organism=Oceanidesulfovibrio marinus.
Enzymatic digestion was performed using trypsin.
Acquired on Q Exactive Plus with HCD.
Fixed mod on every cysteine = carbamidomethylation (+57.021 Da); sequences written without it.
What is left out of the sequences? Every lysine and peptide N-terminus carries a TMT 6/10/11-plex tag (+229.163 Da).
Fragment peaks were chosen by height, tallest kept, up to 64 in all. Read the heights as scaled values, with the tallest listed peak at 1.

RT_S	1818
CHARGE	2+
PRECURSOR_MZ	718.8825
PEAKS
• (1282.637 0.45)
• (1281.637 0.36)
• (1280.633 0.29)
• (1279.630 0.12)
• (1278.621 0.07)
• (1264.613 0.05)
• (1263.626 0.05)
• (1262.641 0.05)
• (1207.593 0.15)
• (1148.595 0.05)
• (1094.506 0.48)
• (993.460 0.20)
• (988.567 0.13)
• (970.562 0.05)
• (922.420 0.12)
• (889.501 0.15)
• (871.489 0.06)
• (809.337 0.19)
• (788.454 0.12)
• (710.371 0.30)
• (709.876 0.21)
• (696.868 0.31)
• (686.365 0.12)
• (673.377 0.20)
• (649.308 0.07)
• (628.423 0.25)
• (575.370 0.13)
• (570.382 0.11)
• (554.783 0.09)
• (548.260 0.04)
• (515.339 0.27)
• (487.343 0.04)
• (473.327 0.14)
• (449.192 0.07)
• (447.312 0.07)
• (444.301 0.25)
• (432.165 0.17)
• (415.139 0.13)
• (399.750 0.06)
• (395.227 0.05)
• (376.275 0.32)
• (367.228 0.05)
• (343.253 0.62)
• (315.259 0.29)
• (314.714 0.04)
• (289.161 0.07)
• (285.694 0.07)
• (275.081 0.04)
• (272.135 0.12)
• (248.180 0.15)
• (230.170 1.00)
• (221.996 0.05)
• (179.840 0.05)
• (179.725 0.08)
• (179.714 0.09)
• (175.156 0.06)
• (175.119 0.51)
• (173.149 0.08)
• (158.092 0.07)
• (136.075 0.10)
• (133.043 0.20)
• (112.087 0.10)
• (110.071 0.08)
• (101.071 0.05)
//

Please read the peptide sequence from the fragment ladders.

The 2+ precursor at m/z 718.8825 corresponds to a neutral mass of 1435.750 Da.

y series, read from the C-terminus, starting from water plus a proton (19.018):
y1 175.119: +156.101 = R
y2 289.161: +114.042 = N
y3 449.192: +160.031 = C(+57.02)
y4 548.260: +99.068 = V
y5 649.308: +101.048 = T
y6 809.337: +160.029 = C(+57.02)
y7 922.420: +113.083 = L/I
y8 993.460: +71.040 = A
y9 1094.506: +101.046 = T
Spacing between the final y ion and MH+: 342.25 = L/I with the terminal +229.16

In the b series, reading runs from the N-terminus and begins at a proton (1.007):
b1 343.253: +342.246 = L/I with the terminal +229.16
b2 444.301: +101.048 = T
b3 515.339: +71.038 = A
b4 628.423: +113.084 = L/I
b5 788.454: +160.031 = C(+57.02)
b6 889.501: +101.047 = T
b7 988.567: +99.066 = V
b8 1148.595: +160.028 = C(+57.02)
b9 1262.641: +114.046 = N
What remains between the final b ion and the whole peptide (MH+, less water)? 156.11 = R

The match is LTAICTVCNR (calculated mass 1435.748 Da). The steps do not tell L from I, so the letters chosen there are not shown by the ladders.

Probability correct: 99%
What each peak is:
y1: 175.119
y2: 289.161
y3: 449.192
y4: 548.260
y5: 649.308
y6: 809.337
y7: 922.420
y8: 993.460
y9: 1094.506
b1: 343.253
b2: 444.301
b3: 515.339
b4: 628.423
b5: 788.454
b6: 889.501
b7: 988.567
b8: 1148.595
b9: 1262.641
y1-17: 158.092
y2-17: 272.135
y3-17: 432.165
b6-18: 871.489
b7-18: 970.562
a1: 315.259
a3: 487.343
prec-18^2: 709.876
prec-17^2: 710.371
int. CN: 275.081
imm. R-17: 112.087
imm. C(cam): 133.043
intact tag: 230.170